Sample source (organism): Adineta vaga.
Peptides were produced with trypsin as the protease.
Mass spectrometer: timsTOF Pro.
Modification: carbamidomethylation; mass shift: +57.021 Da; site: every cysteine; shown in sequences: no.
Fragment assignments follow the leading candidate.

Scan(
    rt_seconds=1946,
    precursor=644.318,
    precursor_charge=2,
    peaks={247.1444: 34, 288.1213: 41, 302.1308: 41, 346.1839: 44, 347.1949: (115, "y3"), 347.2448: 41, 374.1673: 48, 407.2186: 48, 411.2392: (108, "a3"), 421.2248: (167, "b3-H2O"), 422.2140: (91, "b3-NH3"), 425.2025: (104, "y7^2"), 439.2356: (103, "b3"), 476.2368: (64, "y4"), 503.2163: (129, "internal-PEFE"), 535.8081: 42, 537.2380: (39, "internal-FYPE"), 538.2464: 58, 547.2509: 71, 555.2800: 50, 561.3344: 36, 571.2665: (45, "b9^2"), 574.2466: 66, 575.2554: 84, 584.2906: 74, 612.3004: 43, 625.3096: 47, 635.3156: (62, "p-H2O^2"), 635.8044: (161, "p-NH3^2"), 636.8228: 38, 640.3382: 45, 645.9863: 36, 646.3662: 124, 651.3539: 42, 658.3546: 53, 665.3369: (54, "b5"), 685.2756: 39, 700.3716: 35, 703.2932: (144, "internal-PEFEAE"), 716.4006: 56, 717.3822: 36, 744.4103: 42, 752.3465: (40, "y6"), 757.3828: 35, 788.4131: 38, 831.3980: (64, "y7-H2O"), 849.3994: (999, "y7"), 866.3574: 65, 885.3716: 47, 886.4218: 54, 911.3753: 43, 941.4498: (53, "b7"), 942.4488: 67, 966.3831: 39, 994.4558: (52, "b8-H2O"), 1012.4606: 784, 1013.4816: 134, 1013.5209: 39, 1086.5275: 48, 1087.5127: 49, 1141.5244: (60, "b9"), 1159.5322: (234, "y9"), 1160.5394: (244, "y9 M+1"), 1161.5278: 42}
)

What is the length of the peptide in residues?
Residues: 10.

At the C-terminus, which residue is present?
It is lysine (K).

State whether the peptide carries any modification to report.
The answer is no.

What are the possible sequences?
{"KFYPEFEAEK": 0.99}

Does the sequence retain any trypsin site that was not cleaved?
1 missed: after K1.

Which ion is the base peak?
m/z 849.3994 is y7: the last 7 residues (PEFEAEK), charge 1+.

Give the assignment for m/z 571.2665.
The peak at m/z 571.2665 comes from b9^2, that is, the first 9 residues (KFYPEFEAE), charge 2+.